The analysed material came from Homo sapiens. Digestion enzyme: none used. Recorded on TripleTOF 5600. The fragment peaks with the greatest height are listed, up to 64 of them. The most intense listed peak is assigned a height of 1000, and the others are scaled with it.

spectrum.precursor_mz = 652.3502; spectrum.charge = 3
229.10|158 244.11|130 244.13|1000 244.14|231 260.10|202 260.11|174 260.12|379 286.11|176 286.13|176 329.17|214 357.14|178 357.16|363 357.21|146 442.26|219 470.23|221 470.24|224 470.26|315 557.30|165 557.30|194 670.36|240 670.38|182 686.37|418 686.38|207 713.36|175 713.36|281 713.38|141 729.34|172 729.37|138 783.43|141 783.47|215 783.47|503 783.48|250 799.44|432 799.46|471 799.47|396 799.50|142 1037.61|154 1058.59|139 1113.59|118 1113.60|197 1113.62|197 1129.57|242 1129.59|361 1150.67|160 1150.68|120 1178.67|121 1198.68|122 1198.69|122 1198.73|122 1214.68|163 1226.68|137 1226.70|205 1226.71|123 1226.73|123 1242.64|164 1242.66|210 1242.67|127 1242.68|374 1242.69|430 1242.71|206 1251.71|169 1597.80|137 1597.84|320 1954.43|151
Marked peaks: 244.13 = y2, 799.46 = b7, 686.37 = b6, 357.16 = int PMGA, 1129.59 = b10, 713.36 = y7, 670.36 = b12^2, 470.24 = int PMGAL, 260.10 = int MGA, 286.13 = b2-H2O, 1214.68 = a11, 357.21 = y3, 1242.67 = b11, 1178.67 = b11-CH4SO
Leading candidate: RM[+15.9949]ATPLLMQALPMGALPQ 0.85
Chemical formula: C85H147N23O23S3
Error: +4.4 ppm
Backbone bonds with an ion: 7 of 17
Protein match: HLA class II histocompatibility antigen gamma chain (CD74, P04233)
Location: 108-125
Organism: Homo sapiens
Precursor neutral mass: 1954.029 Da
Stretches of unproven order: R1-L6, M8-A10, M13-A15, P17-Q18